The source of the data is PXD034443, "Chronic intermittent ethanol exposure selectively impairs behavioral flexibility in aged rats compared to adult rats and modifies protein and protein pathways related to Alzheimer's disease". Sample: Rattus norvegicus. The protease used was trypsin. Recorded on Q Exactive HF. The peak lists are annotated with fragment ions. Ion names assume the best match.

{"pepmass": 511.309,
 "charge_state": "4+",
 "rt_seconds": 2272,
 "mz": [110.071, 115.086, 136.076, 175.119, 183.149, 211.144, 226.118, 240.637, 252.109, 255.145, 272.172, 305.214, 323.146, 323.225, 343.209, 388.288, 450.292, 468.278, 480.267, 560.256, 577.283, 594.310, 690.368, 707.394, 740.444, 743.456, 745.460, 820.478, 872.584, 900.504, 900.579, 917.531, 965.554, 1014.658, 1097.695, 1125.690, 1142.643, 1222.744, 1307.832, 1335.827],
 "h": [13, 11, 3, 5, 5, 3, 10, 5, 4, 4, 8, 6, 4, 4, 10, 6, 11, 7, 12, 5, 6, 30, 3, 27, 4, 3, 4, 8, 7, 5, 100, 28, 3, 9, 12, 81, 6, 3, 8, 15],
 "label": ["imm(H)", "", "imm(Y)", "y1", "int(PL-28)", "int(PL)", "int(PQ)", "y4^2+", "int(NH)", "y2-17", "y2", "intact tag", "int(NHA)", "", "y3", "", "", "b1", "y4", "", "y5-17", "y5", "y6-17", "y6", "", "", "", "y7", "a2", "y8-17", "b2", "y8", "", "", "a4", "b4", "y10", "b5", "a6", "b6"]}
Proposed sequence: [TMTpro]-YK[TMTpro]PQPLINHAPR - confident, 99%
PTMs: a TMTpro tag on the N-terminus and a TMTpro tag on K2; Elemental formula: C82[13C]14H154N22[15N]4O22; Calculated monoisotopic mass: 2041.2082 Da; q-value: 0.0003; Residues the ladder does not order: P3-Q4